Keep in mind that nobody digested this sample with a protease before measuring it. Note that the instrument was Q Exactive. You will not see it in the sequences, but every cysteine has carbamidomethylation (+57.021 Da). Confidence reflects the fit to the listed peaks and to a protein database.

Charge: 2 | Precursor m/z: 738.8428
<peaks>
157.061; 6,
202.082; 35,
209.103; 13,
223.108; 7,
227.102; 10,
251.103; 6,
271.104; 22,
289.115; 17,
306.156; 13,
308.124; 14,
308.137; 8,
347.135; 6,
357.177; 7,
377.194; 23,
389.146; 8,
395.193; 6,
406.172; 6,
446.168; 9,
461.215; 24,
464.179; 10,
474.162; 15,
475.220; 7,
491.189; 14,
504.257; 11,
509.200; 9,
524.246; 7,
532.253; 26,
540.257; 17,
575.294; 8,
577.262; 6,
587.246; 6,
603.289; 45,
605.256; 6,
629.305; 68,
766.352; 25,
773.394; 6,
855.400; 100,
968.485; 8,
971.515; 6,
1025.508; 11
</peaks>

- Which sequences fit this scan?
  SNSYGIPEPAHAYA
Confidence in the match: very high, 99%

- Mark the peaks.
  202.082  b2
209.103  AH internal
223.108  SY-CO internal
227.102  PE internal
251.103  SY internal
271.104  b3-H2O
289.115  b3
306.156  PAH internal
308.124  SYG internal
377.194  PAHA internal
395.193  PEPA internal
461.215  y4
491.189  b5-H2O
504.257  y10-H2O²⁺
509.200  b5
532.253  y5
540.257  PAHAY internal
577.262  b11²⁺
603.289  PEPAHA internal
605.256  b6-NH3
629.305  y6
855.400  y8
968.485  y9
1025.508  y10

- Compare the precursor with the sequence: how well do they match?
  The calculated m/z equals 738.8413; accordingly, the error equals +2.0 ppm.

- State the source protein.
  Crk-like protein (Crkl, P47941, Mus musculus), residues 195 to 208.

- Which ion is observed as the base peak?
  That's y8 at m/z 855.400, in other words the last 8 residues (PEPAHAYA), charge 1+.